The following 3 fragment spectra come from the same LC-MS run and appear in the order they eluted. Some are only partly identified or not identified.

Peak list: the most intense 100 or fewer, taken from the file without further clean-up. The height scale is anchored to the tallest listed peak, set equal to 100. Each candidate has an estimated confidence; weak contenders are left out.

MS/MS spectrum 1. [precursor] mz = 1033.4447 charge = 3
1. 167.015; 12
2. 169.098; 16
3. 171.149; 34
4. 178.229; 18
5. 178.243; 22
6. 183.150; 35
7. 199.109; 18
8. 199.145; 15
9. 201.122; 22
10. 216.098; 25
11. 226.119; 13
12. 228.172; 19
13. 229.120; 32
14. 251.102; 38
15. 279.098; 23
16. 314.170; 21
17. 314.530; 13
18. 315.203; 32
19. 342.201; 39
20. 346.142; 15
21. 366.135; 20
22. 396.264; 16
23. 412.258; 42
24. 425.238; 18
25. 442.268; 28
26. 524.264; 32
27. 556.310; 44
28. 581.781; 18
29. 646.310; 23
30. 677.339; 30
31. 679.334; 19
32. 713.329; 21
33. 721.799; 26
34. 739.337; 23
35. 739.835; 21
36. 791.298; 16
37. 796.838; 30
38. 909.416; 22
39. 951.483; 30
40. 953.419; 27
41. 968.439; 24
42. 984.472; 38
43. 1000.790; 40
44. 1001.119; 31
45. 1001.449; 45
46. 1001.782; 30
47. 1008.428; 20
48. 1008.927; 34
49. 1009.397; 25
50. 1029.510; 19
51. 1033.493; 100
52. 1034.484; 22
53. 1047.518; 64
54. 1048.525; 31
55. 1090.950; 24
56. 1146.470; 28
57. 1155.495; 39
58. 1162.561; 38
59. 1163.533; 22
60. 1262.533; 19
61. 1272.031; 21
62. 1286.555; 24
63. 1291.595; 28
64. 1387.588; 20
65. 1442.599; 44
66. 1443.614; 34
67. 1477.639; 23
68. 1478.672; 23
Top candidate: KVVDYSQFQES[Phospho]DDADEDYGRDSGPPAK 0.50; else KVVDYS[Phospho]QFQESDDADEDYGRDSGPPAK 0.40
The peaks do not settle the modification site.
Fragment ions, assuming the first: y2-NH3 (201.12); b2 (228.17); int(VVD) (314.17); y3 (315.20); y4 (412.26); b4-NH3 (425.24); b4 (442.27); y10++ (524.26); y6 (556.31); y11++ (581.78); y12++ (646.31); y14++ (739.34); y14++ isotope (739.84); y15++ (796.84); p-H3PO4+++ (1000.79); p-H3PO4+++ isotope (1001.12); p-H3PO4+++ 2nd isotope (1001.45); p-H3PO4+++ 3rd isotope (1001.78); y10-H2O (1029.51); y10 (1047.52); y10 isotope (1048.53); y20-H3PO4++ (1090.95); y11 (1162.56); y12 (1291.60); y14 (1477.64)

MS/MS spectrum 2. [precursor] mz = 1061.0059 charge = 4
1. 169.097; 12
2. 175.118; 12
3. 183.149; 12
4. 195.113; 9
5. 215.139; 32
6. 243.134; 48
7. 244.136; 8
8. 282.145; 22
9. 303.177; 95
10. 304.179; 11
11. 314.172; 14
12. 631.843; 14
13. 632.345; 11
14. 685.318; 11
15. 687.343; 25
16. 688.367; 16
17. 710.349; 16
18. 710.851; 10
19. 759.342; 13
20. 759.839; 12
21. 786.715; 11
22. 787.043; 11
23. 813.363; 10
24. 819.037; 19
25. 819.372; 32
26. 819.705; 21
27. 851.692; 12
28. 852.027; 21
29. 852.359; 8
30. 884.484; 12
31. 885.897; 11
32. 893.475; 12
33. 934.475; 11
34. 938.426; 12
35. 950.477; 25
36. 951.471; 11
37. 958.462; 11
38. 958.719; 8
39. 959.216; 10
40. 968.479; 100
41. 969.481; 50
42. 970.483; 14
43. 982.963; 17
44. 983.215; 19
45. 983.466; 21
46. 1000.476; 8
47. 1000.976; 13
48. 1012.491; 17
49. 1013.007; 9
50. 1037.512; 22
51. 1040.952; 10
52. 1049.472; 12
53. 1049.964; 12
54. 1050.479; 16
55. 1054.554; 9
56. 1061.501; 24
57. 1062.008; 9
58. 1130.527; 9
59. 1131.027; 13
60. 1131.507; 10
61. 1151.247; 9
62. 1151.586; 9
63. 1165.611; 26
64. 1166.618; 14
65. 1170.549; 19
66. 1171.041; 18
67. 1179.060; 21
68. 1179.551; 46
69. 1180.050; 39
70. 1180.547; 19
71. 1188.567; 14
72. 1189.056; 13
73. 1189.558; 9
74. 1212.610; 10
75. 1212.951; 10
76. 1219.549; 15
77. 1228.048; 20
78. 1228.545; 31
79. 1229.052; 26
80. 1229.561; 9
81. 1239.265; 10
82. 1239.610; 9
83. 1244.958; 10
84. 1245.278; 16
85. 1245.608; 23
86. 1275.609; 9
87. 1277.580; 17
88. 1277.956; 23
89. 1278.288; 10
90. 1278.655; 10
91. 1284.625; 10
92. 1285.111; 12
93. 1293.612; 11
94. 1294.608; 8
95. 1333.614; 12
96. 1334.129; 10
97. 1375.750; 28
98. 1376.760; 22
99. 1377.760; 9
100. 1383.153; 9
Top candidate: LEAPPSPSLGSGLGSKPLPPYPTEPSS[Phospho]PERS[Phospho]PPSPATDQR 0.70; else LEAPPSPSLGSGLGSKPLPPYPTEPS[Phospho]SPERS[Phospho]PPSPATDQR 0.15
The peaks do not settle the modification site.
Fragment ions, assuming the first: y1 (175.12); a2 (215.14); b2 (243.13); b2 isotope (244.14); int(PPS) (282.15); y2 (303.18); y2 isotope (304.18); b3 (314.17); int(PPYPTE) (685.32); y6 (687.34); y13-H3PO4++ (710.35); y13-H3PO4++ isotope (710.85); y13++ (759.34); y13++ isotope (759.84); y22+++ (851.69); y22+++ isotope (852.03); y22+++ 2nd isotope (852.36); b19-H2O++ (884.48); y16-H3PO4++ (885.90); b19++ (893.48); y9-H2O (950.48); y9 (968.48); y9 isotope (969.48); y9 2nd isotope (970.48); y10-H3PO4 (1037.51); y19-H3PO4++ (1049.47); y22-H3PO4++ (1228.05); y22-H3PO4++ isotope (1228.55); y22-H3PO4++ 2nd isotope (1229.05); y22-H3PO4++ 3rd isotope (1229.56); y36+++ (1277.58); y38+++ (1333.61)

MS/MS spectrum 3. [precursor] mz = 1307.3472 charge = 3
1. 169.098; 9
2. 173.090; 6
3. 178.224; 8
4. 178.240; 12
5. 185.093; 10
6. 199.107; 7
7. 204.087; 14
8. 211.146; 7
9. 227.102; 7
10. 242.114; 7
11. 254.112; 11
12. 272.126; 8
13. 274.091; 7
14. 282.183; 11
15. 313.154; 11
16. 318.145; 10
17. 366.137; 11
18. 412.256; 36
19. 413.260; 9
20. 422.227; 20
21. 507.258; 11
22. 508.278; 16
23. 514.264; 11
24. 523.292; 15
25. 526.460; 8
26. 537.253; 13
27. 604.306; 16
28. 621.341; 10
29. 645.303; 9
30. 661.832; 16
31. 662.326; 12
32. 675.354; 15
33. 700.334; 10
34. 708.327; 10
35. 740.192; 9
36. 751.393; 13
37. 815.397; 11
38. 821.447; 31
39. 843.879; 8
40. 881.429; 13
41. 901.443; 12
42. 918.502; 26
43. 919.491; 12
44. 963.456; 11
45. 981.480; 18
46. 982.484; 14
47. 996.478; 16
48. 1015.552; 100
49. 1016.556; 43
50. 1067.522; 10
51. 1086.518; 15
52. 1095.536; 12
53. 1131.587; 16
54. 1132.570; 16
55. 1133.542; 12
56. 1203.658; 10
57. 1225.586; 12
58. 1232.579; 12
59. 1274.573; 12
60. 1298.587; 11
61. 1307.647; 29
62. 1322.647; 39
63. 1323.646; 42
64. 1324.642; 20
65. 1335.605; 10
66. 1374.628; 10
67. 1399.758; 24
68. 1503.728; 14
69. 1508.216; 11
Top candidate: TASLPAIPNPFPELTGAAPGS[Phospho]PPSVAPSSLPPPPSQPPAK 0.25; else TAS[Phospho]LPAIPNPFPELTGAAPGSPPSVAPSSLPPPPSQPPAK 0.15; else T[Phospho]ASLPAIPNPFPELTGAAPGSPPSVAPSSLPPPPSQPPAK 0.05; else TASLPAIPNPFPELTGAAPGSPPS[Phospho]VAPSSLPPPPSQPPAK 0.05
The peaks do not settle the modification site.
Fragment ions, assuming the first: b2 (173.09); b3-H2O (242.11); y4 (412.26); y4 isotope (413.26); y10++ (508.28); b6-H2O (523.29); int(PPPPSQ) (604.31); y8 (821.45); y9 (918.50); y10 (1015.55); y10 isotope (1016.56); y22++ (1086.52); y14 (1399.76)

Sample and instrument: The sample comes from Mus musculus. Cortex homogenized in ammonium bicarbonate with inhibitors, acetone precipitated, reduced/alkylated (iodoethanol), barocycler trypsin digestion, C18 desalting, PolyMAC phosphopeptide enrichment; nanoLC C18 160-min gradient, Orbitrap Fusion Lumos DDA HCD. Conditions of this sample: strain: C57; material: sensorimotor cortex homogenate; treatment: monomeric alpha-synuclein (control); time: 3 months post-injection; extract: phosphopeptide enrichment (PolyMAC). Protease for the digest: trypsin. The mass spectrometer used was Orbitrap Fusion Lumos, with HCD as the fragmentation method.